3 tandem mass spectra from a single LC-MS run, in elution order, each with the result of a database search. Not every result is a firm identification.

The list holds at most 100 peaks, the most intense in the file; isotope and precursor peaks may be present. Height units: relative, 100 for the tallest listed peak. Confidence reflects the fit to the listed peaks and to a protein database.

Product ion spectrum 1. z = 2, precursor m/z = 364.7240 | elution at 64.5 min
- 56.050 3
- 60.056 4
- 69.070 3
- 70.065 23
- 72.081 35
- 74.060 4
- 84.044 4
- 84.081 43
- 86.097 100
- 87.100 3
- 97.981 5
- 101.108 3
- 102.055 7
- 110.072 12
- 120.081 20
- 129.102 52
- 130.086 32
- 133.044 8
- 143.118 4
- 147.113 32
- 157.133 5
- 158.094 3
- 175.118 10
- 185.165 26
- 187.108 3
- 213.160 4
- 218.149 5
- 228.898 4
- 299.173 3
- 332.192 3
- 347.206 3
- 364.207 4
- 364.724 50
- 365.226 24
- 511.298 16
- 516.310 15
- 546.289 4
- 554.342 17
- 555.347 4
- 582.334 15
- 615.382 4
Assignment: none found

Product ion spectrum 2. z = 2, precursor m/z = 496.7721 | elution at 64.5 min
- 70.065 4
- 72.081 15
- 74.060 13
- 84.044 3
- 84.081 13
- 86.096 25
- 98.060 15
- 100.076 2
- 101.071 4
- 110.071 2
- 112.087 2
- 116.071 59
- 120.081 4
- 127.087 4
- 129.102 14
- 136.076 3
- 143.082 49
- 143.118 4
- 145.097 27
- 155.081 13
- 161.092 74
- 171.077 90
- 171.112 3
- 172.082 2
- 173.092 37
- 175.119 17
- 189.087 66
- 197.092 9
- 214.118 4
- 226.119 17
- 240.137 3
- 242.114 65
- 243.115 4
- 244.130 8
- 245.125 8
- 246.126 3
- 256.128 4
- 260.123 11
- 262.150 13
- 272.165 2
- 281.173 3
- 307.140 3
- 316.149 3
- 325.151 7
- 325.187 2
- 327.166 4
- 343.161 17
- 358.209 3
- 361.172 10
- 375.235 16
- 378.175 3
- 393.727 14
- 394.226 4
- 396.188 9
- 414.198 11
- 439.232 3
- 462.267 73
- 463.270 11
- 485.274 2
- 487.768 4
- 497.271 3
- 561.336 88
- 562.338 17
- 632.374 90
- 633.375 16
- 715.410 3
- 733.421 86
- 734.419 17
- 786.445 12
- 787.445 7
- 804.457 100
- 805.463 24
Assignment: no confident match

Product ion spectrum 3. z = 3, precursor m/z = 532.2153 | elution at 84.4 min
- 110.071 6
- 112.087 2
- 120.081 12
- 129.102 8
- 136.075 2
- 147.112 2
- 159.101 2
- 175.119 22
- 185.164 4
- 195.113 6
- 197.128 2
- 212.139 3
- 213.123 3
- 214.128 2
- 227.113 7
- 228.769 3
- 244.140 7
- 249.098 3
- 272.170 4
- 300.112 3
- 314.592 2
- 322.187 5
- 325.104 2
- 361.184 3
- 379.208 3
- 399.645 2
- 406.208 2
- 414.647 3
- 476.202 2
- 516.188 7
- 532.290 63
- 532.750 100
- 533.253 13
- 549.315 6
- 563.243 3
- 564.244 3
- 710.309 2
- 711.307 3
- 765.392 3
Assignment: none found

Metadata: Taxon: Caenorhabditis elegans. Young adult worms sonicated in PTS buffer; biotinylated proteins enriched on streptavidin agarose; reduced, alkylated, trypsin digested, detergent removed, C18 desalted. The sample: material: whole animals, neuronal proteins labelled by TurboID; genotype: pkc-1(nj3) loss of function; pan-neuronal TurboID; time: young adult; extract: streptavidin-enriched proteins, total peptides. Digestion was done with trypsin. Acquired on Q Exactive HF with HCD.